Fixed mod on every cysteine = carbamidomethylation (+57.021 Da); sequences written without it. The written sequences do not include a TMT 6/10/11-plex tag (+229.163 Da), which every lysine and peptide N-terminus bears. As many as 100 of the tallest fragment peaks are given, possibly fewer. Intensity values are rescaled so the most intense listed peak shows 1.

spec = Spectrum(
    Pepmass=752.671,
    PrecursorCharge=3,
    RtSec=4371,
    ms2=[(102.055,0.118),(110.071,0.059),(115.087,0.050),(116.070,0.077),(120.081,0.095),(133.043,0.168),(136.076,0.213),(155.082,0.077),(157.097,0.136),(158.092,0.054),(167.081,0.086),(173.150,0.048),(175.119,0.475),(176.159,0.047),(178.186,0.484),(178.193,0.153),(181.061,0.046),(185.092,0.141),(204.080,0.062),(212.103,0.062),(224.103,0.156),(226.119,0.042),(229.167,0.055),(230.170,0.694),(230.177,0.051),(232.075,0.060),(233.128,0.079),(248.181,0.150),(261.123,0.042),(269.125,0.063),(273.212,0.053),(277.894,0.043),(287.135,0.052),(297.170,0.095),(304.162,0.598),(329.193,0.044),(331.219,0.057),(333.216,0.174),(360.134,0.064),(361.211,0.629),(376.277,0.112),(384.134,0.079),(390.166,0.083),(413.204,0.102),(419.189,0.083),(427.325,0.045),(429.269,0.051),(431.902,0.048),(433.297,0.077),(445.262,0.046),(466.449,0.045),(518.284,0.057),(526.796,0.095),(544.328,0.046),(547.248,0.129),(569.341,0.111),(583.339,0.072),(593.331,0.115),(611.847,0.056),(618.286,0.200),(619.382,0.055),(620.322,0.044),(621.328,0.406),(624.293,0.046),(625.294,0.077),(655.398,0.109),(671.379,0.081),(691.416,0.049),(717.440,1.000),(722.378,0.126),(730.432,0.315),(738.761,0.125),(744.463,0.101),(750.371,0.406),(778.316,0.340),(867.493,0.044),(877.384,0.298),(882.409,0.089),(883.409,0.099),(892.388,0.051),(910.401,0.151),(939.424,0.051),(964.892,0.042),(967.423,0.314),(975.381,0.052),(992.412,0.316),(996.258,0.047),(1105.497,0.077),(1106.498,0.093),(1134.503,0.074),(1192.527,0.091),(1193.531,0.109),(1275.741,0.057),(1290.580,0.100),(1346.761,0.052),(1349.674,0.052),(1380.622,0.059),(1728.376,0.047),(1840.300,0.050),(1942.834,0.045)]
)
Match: MPYECGPSLDVCAQDER
Reliability: very high, 99%
Elemental formula: C90[13C]4H147N24[15N]O33S3
Matched intensity: 53%
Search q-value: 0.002
Protein's organism: Homo sapiens
Order not shown by the fragments: P2-Y3
Fragment annotation: y1 = 175.119, y2 = 304.162, y3 = 419.189, y4 = 547.248, y5 = 618.286, y6 = 778.316, y7 = 877.384, y8 = 992.412, y9 = 1105.497, y10 = 1192.527, b1 = 361.211, b3 = 621.328, b4 = 750.371, b5 = 910.401, b6 = 967.423, y1-NH3 = 158.092, y2-NH3 = 287.135, y8-NH3 = 975.381, b5-H2O = 892.388, a1 = 333.216, a3 = 593.331, a4 = 722.378, a5 = 882.409, a6 = 939.424, int CAQ = 360.134, int PYE = 390.166, int PSLD = 413.204, Imm-E = 102.055, Imm-C(cam) = 133.043, Imm-Y = 136.076, whole tag = 230.170, a5 isotope = 883.409, y9 isotope = 1106.498, y10 isotope = 1193.531

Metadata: The sample comes from Homo sapiens. Proteins were subjected to digestion with trypsin. Instrument used: Q Exactive. Fragmentation used: HCD.